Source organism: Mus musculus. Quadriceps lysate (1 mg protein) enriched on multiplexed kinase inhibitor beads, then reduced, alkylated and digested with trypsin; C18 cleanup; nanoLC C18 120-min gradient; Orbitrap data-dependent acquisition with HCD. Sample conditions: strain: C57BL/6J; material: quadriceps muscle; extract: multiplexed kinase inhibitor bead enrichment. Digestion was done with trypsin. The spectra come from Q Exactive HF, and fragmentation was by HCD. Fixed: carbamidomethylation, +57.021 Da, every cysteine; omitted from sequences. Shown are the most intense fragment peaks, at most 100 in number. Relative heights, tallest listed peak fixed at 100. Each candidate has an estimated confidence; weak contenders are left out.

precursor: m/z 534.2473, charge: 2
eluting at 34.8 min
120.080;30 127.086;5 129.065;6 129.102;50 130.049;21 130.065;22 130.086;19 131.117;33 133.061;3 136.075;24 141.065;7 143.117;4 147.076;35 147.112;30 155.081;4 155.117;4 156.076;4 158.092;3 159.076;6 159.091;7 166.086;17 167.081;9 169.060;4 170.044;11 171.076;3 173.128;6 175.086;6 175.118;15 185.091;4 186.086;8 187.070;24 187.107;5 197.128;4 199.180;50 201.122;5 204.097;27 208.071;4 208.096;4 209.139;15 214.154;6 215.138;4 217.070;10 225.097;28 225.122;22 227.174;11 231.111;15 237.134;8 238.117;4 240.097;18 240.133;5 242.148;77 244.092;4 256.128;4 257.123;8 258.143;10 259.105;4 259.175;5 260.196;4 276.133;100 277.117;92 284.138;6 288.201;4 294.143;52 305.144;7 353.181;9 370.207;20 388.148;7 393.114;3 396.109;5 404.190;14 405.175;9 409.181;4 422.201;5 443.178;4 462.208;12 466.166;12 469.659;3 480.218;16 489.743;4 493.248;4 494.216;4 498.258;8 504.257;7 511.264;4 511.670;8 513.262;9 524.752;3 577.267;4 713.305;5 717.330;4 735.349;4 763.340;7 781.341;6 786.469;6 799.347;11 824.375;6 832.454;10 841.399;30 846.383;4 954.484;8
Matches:
1. SHPSAPWTGQ | 90%
Formula: C47H66N14O15; Intensity explained: 15%; Backbone bonds with an ion: 7 of 9; Protein: Myomesin-1 (Myom1, Q62234); Residues: 595-604; Observed mass: 1066.480 Da; Order not shown by the fragments: S1-H2, P3-S4
Identified fragments:
ion	m/z
y1-H2O	129.065
y1-NH3	130.049
y1	147.076
Imm-W	159.091
y2-H2O	186.086
y2-NH3	187.070
y2	204.097
b2	225.097
y3	305.144
b4	409.181
b5-H2O	462.208
b5	480.218
b6	577.267
b8-H2O	846.383